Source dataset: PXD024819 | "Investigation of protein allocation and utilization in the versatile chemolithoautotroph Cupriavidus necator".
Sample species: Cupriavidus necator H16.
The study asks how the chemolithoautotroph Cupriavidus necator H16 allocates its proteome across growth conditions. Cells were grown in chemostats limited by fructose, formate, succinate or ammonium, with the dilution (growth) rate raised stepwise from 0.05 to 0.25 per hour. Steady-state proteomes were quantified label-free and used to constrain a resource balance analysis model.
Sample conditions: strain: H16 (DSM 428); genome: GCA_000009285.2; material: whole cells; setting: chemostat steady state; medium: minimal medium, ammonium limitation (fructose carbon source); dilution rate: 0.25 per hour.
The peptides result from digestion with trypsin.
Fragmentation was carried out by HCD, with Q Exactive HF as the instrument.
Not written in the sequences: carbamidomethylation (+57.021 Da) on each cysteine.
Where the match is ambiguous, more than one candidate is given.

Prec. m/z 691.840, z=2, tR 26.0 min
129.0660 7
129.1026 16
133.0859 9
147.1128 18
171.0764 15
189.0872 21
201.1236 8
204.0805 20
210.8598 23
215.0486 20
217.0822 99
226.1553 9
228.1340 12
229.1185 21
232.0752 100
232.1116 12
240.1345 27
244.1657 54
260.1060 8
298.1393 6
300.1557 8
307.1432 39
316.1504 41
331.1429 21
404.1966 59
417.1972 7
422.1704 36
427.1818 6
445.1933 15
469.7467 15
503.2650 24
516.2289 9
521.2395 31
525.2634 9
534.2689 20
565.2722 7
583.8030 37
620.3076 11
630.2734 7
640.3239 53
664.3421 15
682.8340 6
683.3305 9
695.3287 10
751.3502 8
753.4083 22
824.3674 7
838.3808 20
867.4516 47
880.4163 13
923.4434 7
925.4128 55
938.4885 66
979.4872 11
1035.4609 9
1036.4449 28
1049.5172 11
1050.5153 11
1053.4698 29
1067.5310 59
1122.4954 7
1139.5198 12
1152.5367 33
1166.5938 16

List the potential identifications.
* TDVEANLHVCPK - 99%

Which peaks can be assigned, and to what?
y(1) +K at 147.1128 | y(2) +P at 244.1657 | y(3) +C at 404.1966 | y(4) +V at 503.2650 | y(5) +H at 640.3239 | y(6) +L at 753.4083 | y(7) +N at 867.4516 | y(8) +A at 938.4885 | y(8)++ at 469.7467 | y(9) +E at 1067.5310 | y(9)++ at 534.2689 | y(10) +V at 1166.5938 | y(10)++ at 583.8030 | b(2) +TD at 217.0822 | b(3) +V at 316.1504 | b(4) +E at 445.1933 | b(5) +A at 516.2289 | b(6) +N at 630.2734 | b(8) +LH at 880.4163 | b(9) +V at 979.4872 | b(10) +C at 1139.5198 | y(1)-H2O at 129.1026 | y(2)-H2O at 226.1553 | y(9)-H2O at 1049.5172 | y(9)-H2O++ at 525.2634 | b(3)-H2O at 298.1393 | b(4)-H2O at 427.1818 | b(10)-NH3 at 1122.4954 | a(2) at 189.0872 | a(4) at 417.1972 | precursor-H2O++ at 682.8340 | precursor-NH3++ at 683.3305 | int VE-CO at 201.1236 | int NL at 228.1340 | int VE at 229.1185 | int VC-CO at 232.1116 | int VC at 260.1060 | int VEA at 300.1557 | y(9)-H2O isotope at 1050.5153
Further peaks fit a co-eluting peptide: ACVQSSMVVDCK, 2+, precursor 692.31. Ions: b(2) at 232.0752 | y(2) at 307.1432 | b(3) at 331.1429 | y(3) at 422.1704 | y(4) at 521.2395 | y(5) at 620.3076 | y(6) at 751.3502 | y(7) at 838.3808 | y(8) at 925.4128 | y(9) at 1053.4698 | y(10) at 1152.5367